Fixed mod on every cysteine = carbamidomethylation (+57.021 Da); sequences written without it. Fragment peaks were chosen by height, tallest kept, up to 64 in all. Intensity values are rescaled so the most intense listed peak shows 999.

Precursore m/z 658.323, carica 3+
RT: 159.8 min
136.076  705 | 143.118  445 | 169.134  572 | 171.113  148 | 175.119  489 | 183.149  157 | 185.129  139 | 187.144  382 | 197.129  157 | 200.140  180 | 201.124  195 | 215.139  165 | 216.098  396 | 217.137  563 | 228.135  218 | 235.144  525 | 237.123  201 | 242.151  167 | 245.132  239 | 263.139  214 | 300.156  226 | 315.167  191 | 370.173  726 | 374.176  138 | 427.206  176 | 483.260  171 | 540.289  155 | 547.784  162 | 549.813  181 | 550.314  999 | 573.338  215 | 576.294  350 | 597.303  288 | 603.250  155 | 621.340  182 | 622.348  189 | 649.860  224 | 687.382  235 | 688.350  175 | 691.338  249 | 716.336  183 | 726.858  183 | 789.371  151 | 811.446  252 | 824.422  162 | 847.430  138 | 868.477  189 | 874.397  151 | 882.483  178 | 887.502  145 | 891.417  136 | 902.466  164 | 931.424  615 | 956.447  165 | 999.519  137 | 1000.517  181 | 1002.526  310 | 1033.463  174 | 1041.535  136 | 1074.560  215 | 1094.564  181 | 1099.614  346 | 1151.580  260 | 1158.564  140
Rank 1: LMEFATEGPDAGTLLHDR (99%)
PTMs: none; Chemical formula: C85H133N23O29S; Theoretical neutral mass: 1971.9360 Da; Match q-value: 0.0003; Neutral mass: 1971.947 Da; Order not shown by the fragments: L1-M2, T6-E7, P9-D10, G12-L14, H16-D17
Fragment ions:
136.076  705 (?) | 143.118  445 (?) | 169.134  572 (?) | 171.113  148 (?) | 175.119  489 (y1+) | 183.149  157 (?) | 185.129  139 (?) | 187.144  382 (?) | 197.129  157 (?) | 200.140  180 (?) | 201.124  195 (?) | 215.139  165 (?) | 216.098  396 (?) | 217.137  563 (a2+) | 228.135  218 (?) | 235.144  525 (?) | 237.123  201 (?) | 242.151  167 (?) | 245.132  239 (b2+) | 263.139  214 (?) | 300.156  226 (?) | 315.167  191 (?) | 370.173  726 (?) | 374.176  138 (b3+) | 427.206  176 (y3+) | 483.260  171 (?) | 540.289  155 (y4+) | 547.784  162 (y10++) | 549.813  181 (?) | 550.314  999 (?) | 573.338  215 (?) | 576.294  350 (y11++) | 597.303  288 (?) | 603.250  155 (?) | 621.340  182 (?) | 622.348  189 (?) | 649.860  224 (?) | 687.382  235 (?) | 688.350  175 (?) | 691.338  249 (y13++) | 716.336  183 (?) | 726.858  183 (y14++) | 789.371  151 (?) | 811.446  252 (y7+) | 824.422  162 (?) | 847.430  138 (?) | 868.477  189 (?) | 874.397  151 (?) | 882.483  178 (y8+) | 887.502  145 (?) | 891.417  136 (?) | 902.466  164 (?) | 931.424  615 (?) | 956.447  165 (?) | 999.519  137 (?) | 1000.517  181 (?) | 1002.526  310 (?) | 1033.463  174 (?) | 1041.535  136 (?) | 1074.560  215 (?) | 1094.564  181 (y10+) | 1099.614  346 (?) | 1151.580  260 (y11+) | 1158.564  140 (?)

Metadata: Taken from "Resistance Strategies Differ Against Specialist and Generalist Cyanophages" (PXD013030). Sample conditions: organism: Synechococcus; treatment: cyanophage infection. Proteins were proteolysed with trypsin. Measured on Q Exactive (HCD).